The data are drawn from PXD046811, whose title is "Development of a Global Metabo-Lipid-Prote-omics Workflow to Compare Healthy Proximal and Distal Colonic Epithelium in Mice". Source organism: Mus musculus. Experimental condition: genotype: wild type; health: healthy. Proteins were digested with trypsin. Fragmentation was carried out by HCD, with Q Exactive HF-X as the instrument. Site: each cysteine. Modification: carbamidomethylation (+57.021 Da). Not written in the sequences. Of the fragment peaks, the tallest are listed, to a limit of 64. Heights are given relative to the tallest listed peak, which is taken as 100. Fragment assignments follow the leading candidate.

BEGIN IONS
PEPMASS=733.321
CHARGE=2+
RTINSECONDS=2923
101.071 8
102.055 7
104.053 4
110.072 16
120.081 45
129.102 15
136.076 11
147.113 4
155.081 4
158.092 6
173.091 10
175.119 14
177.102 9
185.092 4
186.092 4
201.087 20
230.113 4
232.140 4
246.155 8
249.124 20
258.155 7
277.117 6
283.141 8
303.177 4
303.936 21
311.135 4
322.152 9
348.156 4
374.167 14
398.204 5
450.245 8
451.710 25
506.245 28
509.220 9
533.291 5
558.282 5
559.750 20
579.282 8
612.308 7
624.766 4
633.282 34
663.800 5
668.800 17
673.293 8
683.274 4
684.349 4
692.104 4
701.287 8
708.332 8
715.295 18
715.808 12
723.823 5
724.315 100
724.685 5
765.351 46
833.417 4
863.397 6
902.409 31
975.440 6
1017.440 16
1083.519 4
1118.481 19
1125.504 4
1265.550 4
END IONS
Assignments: 175.119 = y1 +R, 232.140 = y2 +G, 303.177 = y3 +A, 450.245 = y4 +F, 579.282 = y5 +E, 708.332 = y6 +E, 765.351 = y7 +G, 902.409 = y8 +H, 451.710 = y8++, 1017.440 = y9 +D, 509.220 = y9++, 1118.481 = y10 +T, 559.750 = y10++, 1265.550 = y11 +F, 633.282 = y11++, 668.800 = y12++ +A, 201.087 = b2 +EA, 348.156 = b3 +F, 701.287 = b6 +TDH, 158.092 = y1-NH3, 374.167 = y7-H2O++, 624.766 = y11-NH3++, 683.274 = b6-H2O, 102.055 = a1, 173.091 = a2, 673.293 = a6, 724.315 = parent-H2O++, 249.124 = internal FT, 277.117 = internal EF, 110.072 = immonium H, 120.081 = immonium F
ID: EAFTDHGEEFAGR (99%)
Modifications: none
Calculated mass: 1464.6270 Da
Cleavages seen: 12 of 12
Protein: unspecific monooxygenase (Cyp2c65, Q148B1)
Protein's organism: Mus musculus
Observed mass: 1464.627 Da